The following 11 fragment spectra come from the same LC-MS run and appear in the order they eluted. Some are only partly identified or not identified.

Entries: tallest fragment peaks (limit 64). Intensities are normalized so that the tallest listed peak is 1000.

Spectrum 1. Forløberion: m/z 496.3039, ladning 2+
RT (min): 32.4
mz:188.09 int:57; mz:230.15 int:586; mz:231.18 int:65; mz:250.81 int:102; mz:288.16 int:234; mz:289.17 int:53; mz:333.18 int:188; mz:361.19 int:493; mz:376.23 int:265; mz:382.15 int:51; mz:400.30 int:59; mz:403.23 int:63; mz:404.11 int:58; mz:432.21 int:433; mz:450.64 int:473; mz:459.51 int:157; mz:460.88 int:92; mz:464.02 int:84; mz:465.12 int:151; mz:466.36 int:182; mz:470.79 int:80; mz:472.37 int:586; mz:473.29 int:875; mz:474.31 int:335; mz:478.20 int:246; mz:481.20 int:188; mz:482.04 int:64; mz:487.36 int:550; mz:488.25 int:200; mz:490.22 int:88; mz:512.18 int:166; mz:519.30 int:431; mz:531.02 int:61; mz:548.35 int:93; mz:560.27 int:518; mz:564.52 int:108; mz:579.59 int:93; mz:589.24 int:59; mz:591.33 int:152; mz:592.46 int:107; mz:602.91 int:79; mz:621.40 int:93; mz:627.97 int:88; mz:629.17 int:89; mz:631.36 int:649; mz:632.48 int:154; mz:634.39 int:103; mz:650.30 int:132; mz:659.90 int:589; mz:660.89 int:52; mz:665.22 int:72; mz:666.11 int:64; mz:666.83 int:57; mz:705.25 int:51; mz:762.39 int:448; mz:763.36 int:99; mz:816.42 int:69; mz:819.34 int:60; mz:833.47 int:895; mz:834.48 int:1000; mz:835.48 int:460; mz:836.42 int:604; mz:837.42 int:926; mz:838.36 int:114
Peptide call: unknown

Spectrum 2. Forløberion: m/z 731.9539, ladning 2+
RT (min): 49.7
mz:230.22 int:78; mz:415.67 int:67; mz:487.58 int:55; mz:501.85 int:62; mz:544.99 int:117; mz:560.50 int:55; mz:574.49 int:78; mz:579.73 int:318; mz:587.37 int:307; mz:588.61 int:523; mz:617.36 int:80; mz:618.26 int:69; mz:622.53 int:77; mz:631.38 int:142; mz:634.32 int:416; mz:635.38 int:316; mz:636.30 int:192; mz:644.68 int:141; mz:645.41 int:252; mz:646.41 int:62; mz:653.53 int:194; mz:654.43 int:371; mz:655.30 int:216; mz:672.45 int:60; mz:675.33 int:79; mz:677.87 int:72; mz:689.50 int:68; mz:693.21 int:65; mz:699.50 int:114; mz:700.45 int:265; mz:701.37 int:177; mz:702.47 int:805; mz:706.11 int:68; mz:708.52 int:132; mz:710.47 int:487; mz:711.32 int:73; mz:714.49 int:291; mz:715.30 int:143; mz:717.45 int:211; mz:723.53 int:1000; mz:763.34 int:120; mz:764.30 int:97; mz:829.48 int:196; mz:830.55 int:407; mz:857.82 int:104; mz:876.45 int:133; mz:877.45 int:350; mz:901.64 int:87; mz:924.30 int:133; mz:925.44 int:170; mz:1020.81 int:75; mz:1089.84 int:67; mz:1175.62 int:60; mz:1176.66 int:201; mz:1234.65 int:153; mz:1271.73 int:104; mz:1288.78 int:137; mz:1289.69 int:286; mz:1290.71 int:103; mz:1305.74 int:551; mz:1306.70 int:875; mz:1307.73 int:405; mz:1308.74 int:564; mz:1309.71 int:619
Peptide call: [TMT6plex]-K[TMT6plex]IEATSSLR
Conf.: 99%
Peak identities:
| m/z | ion |
|---|---|
| 544.99 | b6++ |
| 587.37 | b1 |
| 588.61 | b7++ |
| 617.36 | y6-NH3 |
| 634.32 | y6 |
| 672.45 | a2 |
| 700.45 | b2 |
| 763.34 | y7 |
| 829.48 | b3 |
| 876.45 | y8 |
| 1175.62 | b7 |
| 1271.73 | b8-NH3 |
| 1288.78 | b8 |

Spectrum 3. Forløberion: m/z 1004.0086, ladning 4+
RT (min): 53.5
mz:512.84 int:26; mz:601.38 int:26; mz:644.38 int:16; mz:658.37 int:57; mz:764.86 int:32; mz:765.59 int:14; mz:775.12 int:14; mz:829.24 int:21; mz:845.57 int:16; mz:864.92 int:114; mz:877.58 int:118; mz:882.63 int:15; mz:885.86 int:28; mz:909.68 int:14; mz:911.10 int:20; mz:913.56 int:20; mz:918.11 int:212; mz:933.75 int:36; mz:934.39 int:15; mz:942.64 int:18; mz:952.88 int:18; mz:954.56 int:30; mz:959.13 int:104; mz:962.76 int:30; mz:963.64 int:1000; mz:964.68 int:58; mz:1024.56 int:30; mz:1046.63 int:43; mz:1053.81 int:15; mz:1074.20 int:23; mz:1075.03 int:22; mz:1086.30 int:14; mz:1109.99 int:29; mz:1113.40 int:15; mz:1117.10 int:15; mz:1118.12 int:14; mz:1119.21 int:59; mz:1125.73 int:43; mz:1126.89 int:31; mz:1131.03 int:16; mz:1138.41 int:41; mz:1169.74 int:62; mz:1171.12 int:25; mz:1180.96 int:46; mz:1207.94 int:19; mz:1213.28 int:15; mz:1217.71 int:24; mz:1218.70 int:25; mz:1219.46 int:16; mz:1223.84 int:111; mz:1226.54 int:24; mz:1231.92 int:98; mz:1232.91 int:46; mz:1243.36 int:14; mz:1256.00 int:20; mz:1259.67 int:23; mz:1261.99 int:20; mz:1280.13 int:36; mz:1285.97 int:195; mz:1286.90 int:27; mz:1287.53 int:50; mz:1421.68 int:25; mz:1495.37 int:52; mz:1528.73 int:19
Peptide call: unidentified

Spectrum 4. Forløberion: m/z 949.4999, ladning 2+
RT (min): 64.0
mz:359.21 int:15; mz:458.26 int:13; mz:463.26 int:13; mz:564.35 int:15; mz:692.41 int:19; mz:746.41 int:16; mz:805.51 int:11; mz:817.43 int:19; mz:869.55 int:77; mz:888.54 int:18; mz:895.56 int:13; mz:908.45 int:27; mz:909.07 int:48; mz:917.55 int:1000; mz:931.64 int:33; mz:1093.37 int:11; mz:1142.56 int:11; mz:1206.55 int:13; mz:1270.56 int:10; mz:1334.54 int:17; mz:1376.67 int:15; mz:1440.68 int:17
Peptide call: [TMT6plex]-EVSSNAEM[Oxidation]IQTSK[TMT6plex]
Conf.: 90%
Peak identities:
| m/z | ion |
|---|---|
| 458.26 | b2 |
| 463.26 | y2 |
| 564.35 | y3 |
| 692.41 | y4 |
| 746.41 | b5 |
| 805.51 | y5 |
| 817.43 | b6 |
| 1206.55 | b9 |

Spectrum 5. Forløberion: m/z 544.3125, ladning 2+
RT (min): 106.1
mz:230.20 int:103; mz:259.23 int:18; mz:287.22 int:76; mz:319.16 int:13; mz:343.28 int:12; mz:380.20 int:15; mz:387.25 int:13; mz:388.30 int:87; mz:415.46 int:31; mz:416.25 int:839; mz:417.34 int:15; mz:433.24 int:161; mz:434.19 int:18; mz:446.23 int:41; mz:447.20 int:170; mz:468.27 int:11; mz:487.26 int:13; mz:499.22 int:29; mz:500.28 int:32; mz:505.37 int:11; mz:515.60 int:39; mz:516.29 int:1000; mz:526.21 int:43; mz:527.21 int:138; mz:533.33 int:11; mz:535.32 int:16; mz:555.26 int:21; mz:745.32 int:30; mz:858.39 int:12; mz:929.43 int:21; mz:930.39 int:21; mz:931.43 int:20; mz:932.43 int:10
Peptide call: unidentified

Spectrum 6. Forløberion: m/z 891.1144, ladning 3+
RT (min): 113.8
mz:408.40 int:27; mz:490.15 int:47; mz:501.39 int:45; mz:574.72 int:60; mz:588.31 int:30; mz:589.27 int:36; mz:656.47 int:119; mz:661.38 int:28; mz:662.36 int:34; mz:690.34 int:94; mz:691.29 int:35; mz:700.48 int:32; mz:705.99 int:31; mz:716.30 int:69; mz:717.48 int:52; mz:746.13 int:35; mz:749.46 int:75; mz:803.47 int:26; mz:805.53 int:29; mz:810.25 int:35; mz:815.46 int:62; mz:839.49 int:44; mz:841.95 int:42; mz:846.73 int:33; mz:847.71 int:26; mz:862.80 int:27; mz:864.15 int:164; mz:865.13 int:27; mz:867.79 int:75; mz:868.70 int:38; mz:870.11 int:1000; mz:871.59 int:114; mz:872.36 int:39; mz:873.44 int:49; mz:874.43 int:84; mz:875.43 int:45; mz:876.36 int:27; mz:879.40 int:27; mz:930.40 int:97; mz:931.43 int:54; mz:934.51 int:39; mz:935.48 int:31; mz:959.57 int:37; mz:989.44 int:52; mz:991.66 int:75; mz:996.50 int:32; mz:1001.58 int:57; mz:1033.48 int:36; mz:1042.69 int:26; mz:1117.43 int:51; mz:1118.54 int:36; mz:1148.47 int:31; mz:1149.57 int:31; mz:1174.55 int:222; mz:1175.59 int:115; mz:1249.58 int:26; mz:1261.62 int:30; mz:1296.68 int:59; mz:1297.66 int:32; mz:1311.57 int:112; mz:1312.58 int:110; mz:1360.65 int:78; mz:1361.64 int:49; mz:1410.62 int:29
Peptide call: [TMT6plex]-GTAEGAVDAM[Oxidation]LVHGQDAITVSNGGR
Conf.: 99%
Peak identities:
| m/z | ion |
|---|---|
| 490.15 | y5 |
| 588.31 | b4 |
| 589.27 | y6 |
| 656.47 | y13++ |
| 690.34 | y7 |
| 691.29 | y7 isotope |
| 705.99 | y14++ |
| 716.30 | b6 |
| 749.46 | b13++ |
| 803.47 | y8 |
| 815.46 | b7 |
| 841.95 | b15++ |
| 871.59 | y17++ |
| 874.43 | y9 |
| 875.43 | y9 isotope |
| 930.40 | b8 |
| 931.43 | b8 isotope |
| 989.44 | y10 |
| 1001.58 | b9 |
| 1117.43 | y11 |
| 1118.54 | y11 isotope |
| 1148.47 | b10 |
| 1174.55 | y12 |
| 1175.59 | y12 isotope |
| 1261.62 | b11 |
| 1311.57 | y13 |
| 1312.58 | y13 isotope |
| 1360.65 | b12 |
| 1361.64 | b12 isotope |
| 1410.62 | y14 |

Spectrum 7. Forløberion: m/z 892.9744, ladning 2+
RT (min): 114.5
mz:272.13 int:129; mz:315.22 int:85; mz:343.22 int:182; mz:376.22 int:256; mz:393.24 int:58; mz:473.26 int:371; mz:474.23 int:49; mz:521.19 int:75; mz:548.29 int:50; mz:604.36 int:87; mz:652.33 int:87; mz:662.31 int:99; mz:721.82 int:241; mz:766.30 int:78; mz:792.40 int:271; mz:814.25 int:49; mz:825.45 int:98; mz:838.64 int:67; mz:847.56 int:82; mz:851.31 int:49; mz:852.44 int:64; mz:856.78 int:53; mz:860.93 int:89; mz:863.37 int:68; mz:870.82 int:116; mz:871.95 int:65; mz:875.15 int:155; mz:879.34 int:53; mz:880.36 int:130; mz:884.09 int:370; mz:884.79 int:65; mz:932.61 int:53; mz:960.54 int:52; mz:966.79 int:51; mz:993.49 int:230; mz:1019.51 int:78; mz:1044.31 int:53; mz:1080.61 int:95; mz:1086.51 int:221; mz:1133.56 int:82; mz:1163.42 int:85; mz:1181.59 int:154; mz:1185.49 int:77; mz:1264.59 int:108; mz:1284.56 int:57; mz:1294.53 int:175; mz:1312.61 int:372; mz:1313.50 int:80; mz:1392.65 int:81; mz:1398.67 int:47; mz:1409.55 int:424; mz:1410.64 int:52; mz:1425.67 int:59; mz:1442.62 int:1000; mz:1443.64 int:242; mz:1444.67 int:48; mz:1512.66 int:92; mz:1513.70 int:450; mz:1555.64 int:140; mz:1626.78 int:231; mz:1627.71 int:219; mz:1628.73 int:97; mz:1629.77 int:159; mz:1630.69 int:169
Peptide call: [TMT6plex]-YQMNNISTMPK[TMT6plex]
Conf.: 99%
Peak identities:
| m/z | ion |
|---|---|
| 376.22 | y1 |
| 393.24 | b1 |
| 473.26 | y2 |
| 474.23 | y2 isotope |
| 521.19 | b2 |
| 604.36 | y3 |
| 652.33 | b3 |
| 766.30 | b4 |
| 792.40 | y5 |
| 852.44 | a5 |
| 863.37 | b5-NH3 |
| 880.36 | b5 |
| 884.09 | precursor-H2O++ |
| 993.49 | b6 |
| 1019.51 | y7 |
| 1080.61 | b7 |
| 1133.56 | y8 |
| 1163.42 | b8-H2O |
| 1181.59 | b8 |
| 1264.59 | y9 |
| 1284.56 | a9 |
| 1294.53 | b9-H2O |
| 1312.61 | b9 |
| 1313.50 | b9 isotope |
| 1392.65 | y10 |
| 1409.55 | b10 |
| 1410.64 | b10 isotope |

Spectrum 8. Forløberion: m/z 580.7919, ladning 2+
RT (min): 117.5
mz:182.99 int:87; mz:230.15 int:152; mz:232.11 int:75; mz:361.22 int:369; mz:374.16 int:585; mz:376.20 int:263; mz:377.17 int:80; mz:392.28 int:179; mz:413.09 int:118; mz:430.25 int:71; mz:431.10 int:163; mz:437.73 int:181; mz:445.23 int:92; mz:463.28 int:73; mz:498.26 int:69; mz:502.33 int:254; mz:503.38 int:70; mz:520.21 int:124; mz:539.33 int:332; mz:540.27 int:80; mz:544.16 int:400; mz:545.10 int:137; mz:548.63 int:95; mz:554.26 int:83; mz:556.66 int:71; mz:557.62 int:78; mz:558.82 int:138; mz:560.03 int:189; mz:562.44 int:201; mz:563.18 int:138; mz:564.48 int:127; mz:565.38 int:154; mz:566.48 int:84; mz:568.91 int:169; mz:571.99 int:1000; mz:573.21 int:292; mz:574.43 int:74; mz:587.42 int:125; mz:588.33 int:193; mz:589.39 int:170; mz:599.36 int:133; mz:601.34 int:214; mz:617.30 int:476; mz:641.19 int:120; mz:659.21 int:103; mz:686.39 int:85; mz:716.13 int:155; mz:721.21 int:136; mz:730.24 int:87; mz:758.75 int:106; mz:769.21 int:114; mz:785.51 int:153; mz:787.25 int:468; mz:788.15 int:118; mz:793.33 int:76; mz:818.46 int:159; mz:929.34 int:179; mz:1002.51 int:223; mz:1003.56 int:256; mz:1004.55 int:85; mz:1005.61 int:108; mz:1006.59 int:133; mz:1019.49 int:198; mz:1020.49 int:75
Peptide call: [TMT6plex]-GAWGPAC[Carbamidomethyl]GR
Conf.: 50%
Close rivals: something else (50%)
Peak identities:
| m/z | ion |
|---|---|
| 232.11 | y2 |
| 374.16 | y3-H2O |
| 392.28 | y3 |
| 437.73 | y8++ |
| 463.28 | y4 |
| 544.16 | b3 |
| 545.10 | b3 isotope |
| 560.03 | y5 |
| 571.99 | precursor-H2O++ |
| 601.34 | b4 |
| 617.30 | y6 |
| 769.21 | b6 |
| 929.34 | b7 |

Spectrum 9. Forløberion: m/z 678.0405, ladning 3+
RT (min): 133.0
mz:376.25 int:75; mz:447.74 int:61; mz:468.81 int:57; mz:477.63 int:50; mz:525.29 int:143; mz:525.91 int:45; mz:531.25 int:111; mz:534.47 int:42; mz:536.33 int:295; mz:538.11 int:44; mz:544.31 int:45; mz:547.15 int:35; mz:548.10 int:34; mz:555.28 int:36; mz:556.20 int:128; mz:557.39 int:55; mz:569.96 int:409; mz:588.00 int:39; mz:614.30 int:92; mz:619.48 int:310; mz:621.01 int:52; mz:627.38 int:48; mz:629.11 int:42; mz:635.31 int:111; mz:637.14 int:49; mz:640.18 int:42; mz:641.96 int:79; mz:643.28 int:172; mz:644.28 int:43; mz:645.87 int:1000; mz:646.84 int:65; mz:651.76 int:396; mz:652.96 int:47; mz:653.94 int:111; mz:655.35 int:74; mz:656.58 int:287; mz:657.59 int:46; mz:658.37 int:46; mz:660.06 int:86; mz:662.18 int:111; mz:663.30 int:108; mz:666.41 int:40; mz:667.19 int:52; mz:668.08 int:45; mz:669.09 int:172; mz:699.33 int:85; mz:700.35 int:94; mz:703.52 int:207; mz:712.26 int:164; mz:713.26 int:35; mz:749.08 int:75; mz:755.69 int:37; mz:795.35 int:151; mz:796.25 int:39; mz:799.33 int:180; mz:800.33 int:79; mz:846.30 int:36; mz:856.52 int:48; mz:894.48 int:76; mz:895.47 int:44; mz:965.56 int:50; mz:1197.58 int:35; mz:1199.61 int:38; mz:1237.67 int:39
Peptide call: [TMT6plex]-AGAAAGGPATLAVC[Carbamidomethyl]VC[Carbamidomethyl]K[TMT6plex]
Conf.: 90%
Peak identities:
| m/z | ion |
|---|---|
| 376.25 | y1 |
| 525.29 | b11-H2O++ |
| 536.33 | y2 |
| 569.96 | b12++ |
| 619.48 | b13++ |
| 635.31 | y3 |
| 699.33 | b14++ |
| 795.35 | y4 |
| 796.25 | y4 isotope |
| 894.48 | y5 |
| 895.47 | y5 isotope |
| 965.56 | y6 |
| 1237.67 | b13 |

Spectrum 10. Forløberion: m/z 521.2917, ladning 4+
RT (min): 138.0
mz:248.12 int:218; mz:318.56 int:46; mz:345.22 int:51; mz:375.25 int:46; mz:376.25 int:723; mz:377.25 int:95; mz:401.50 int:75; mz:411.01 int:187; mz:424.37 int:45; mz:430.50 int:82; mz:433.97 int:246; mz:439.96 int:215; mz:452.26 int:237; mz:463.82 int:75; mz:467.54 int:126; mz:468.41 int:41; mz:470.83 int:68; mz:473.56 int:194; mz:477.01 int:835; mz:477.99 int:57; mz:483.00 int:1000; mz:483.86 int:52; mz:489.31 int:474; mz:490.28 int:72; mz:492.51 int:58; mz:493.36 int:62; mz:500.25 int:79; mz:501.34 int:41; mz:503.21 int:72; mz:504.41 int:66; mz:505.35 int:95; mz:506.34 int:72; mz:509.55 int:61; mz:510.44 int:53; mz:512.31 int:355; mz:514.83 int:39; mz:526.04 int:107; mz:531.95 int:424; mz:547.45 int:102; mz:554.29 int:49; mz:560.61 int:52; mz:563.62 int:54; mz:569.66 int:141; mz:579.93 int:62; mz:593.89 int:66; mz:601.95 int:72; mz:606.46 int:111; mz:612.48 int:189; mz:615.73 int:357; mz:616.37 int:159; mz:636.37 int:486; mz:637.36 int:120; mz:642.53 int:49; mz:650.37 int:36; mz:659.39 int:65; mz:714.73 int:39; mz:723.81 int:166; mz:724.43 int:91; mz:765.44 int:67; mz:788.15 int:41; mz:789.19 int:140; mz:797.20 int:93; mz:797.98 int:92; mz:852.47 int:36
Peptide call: unassigned

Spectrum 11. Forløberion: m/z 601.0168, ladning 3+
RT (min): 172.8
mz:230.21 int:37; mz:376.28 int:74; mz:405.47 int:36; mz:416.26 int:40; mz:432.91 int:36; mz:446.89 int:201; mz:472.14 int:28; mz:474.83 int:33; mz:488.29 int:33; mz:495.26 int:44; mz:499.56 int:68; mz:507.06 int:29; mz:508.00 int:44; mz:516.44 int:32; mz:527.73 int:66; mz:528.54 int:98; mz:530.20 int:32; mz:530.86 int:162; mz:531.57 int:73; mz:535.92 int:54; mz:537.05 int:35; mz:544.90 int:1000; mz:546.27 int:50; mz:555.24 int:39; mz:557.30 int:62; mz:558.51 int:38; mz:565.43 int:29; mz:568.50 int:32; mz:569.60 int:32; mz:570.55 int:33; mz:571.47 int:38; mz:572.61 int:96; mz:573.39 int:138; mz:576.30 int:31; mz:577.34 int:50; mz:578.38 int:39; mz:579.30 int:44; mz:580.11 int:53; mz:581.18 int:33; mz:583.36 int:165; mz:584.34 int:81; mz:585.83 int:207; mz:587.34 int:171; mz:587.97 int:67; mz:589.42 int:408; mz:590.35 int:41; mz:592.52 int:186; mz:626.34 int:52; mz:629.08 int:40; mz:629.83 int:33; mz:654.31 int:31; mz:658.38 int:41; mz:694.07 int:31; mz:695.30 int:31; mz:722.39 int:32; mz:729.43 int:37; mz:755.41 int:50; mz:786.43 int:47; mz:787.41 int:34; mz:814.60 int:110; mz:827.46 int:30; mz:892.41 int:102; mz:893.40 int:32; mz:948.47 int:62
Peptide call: [TMT6plex]-LQGLSVSTGALEQIR
Conf.: 98%
Peak identities:
| m/z | ion |
|---|---|
| 416.26 | y3 |
| 572.61 | b10++ |
| 658.38 | y5 |
| 729.43 | y6 |
| 786.43 | y7 |
| 827.46 | b6 |

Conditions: Taxonomy: Mus musculus. The study tests whether alternative complement pathway factor B (Cfb) is needed for sub-RPE deposit formation in Efemp1 R345W knock-in mice, a model with features of age-related macular degeneration. Eye proteomes from aged mice of different genotypes were compared by TMT11 multiplexed quantitative proteomics. All runs are fractions of one pooled labelled sample. The protease used was trypsin. Run on Orbitrap Fusion Lumos, fragmented with CID. The fragment scans are low resolution (about ±0.5 m/z).